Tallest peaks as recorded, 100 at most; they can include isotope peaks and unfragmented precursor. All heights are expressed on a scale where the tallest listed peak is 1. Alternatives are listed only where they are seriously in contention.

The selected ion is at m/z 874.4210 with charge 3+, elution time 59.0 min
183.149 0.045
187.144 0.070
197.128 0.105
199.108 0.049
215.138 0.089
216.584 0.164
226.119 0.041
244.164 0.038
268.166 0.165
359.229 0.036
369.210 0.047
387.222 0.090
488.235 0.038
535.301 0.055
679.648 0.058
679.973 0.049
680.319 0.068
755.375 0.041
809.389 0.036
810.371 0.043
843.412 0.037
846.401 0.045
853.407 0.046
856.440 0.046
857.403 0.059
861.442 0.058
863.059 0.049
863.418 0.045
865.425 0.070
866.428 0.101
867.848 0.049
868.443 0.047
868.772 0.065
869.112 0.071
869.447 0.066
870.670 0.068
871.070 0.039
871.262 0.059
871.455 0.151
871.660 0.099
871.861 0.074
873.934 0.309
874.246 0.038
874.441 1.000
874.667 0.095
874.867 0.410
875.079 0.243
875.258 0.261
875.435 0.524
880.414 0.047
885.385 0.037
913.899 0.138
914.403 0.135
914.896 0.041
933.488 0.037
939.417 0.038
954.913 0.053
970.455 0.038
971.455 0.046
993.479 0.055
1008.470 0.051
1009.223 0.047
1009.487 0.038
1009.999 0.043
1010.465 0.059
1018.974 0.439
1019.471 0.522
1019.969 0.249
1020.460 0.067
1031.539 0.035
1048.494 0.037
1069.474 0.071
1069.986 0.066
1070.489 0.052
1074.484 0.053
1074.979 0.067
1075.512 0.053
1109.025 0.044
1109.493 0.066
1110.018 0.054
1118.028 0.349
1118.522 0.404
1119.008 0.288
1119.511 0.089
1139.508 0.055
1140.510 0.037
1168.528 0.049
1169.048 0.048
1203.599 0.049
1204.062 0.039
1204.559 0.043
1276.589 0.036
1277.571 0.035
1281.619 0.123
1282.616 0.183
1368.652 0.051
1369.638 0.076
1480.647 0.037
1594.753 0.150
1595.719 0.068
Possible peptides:
  LTATPTPLGGMTGFHMQTEDRTMK (confidence 99%)
Formula: C111H181N31O36S3
Matched intensity: 34%
Bond coverage: 14 of 23
Protein match: Splicing factor 3B subunit 1 (Sf3b1, Q99NB9)
Protein's organism: Mus musculus
Measured neutral mass: 2620.241 Da
Order taken from the database: L1-T2, G10-T12, G13-F14, T18-D20, R21-K24
Fragment matches: 535.301 -> y(4), 880.414 -> y(7), 1008.470 -> y(8), 1139.508 -> y(9), 1276.589 -> y(10), 1480.647 -> y(12), 885.385 -> y(15)^2+, 913.899 -> y(16)^2+, 970.455 -> y(17)^2+, 1018.974 -> y(18)^2+, 1069.474 -> y(19)^2+, 1118.028 -> y(20)^2+, 1168.528 -> y(21)^2+, 1204.062 -> y(22)^2+, 215.138 -> b(2), 387.222 -> b(4), 1010.465 -> y(18)-17^2+, 1109.025 -> y(20)-18^2+, 1109.493 -> y(20)-17^2+, 197.128 -> b(2)-18, 268.166 -> b(3)-18, 369.210 -> b(4)-18, 187.144 -> a(2), 359.229 -> a(4), 914.403 -> y(16)^2+ isotope, 1019.471 -> y(18)^2+ isotope, 1019.969 -> y(18)^2+ 2nd isotope, 1118.522 -> y(20)^2+ isotope, 1140.510 -> y(9) isotope, 1204.559 -> y(22)^2+ isotope

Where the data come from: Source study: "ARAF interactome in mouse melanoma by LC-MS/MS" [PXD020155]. The biological source of the sample is Mus musculus. Experimental condition: strain: NRAS-mutated mouse melanoma cells; material: cultured melanoma cells; medium: HAM F-12 with 10% fetal bovine serum; extract: anti-ARAF immunoprecipitation, on-bead tryptic digest. Protein digestion was performed with trypsin. The peptide ions were fragmented by HCD; the mass spectrometer was Q Exactive HF-X.